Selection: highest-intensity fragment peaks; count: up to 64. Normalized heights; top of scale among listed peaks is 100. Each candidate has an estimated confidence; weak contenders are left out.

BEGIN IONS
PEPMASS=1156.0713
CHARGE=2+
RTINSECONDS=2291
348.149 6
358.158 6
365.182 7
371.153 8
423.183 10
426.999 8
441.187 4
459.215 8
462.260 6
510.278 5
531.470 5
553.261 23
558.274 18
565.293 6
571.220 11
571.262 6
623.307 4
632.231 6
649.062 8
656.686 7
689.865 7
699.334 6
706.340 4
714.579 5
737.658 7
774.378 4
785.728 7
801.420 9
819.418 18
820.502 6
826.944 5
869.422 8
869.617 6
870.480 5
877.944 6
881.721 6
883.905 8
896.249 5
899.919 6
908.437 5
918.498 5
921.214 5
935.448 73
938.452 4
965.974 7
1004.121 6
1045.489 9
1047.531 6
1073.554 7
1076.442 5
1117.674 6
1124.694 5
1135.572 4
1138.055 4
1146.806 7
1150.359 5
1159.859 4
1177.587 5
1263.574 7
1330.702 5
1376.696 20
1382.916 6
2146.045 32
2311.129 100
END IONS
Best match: SLEEVPKTEYSIPDASSIQAF
Assignment confidence: highly likely, 90%
Not ruled out: none in contention
Modifications: none
Formula: C103H159N23O37
Theoretical neutral mass: 2310.1267 Da
Error: +0.6 ppm
Matched intensity: 46%
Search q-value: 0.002
Termini: one end was not made by the enzyme
Fragment ions: 2311.13 precursor | 935.45 y9 | 2146.05 b20 | 1376.70 b12 | 558.27 b5 | 459.22 b4 | 365.18 y3 | 348.15 y3-NH3 | 565.29 y5 | 358.16 int(EEV) | 908.44 b17-H2O^2 | 623.31 b11-H2O^2 | 706.34 y7-NH3 | 1135.57 y11

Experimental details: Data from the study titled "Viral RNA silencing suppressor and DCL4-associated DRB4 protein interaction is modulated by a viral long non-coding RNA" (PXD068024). Origin (species): Nicotiana benthamiana. Sample conditions: material: leaf; treatment: TurboID-EYFP-p14 (bait); extract: streptavidin enrichment of biotinylated proteins; dose: 200 µM biotin; time: 40 h post-infiltration plus 6 h biotin; method: timsTOF Pro 2, DDA. The protein sample was treated with trypsin for digestion.